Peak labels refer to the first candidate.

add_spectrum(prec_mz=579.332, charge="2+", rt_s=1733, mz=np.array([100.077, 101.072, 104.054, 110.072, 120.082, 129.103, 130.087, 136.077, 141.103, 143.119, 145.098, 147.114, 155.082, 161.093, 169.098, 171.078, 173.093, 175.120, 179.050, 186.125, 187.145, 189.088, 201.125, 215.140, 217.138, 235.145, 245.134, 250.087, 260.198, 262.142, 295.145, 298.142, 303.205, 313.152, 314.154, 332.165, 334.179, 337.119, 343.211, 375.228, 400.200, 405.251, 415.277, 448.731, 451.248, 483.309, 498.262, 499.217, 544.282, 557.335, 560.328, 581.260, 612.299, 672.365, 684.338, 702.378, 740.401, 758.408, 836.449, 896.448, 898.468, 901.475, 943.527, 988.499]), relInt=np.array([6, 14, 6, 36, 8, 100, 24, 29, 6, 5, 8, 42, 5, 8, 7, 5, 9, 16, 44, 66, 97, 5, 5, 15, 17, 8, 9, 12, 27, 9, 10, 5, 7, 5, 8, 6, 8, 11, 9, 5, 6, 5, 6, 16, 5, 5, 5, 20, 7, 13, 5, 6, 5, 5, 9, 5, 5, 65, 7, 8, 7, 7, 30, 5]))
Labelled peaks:
147.114  y1
260.198  y2
375.228  y3
758.408  y7
943.527  y9
215.140  b2
898.468  b9
129.103  y1-H2O
130.087  y1-NH3
740.401  y7-H2O
187.145  a2
313.152  internal-PSQ
499.217  internal-PSQAD
612.299  internal-PSQADL
101.072  Imm-Q
Suggested sequence: TIGKPSQADLK [confident, 99%]
Calculated monoisotopic mass: 1156.6452 Da
Backbone bonds with an ion: 5 of 10
Protein match: Trans-hexaprenyltranstransferase (CAALFM_CR00570WA, A0A1D8PRR4)
Residues: 413-423
Organism: Candida albicans

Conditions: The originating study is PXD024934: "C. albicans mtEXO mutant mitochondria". The sample was sourced from Candida albicans. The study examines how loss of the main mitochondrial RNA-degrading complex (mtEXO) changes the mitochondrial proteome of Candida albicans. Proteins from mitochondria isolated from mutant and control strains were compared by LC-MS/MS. Experimental condition: material: isolated mitochondria; extract: FASP trypsin digest. Peptides were generated by digestion with trypsin. Instrument: LTQ Orbitrap Elite, HCD.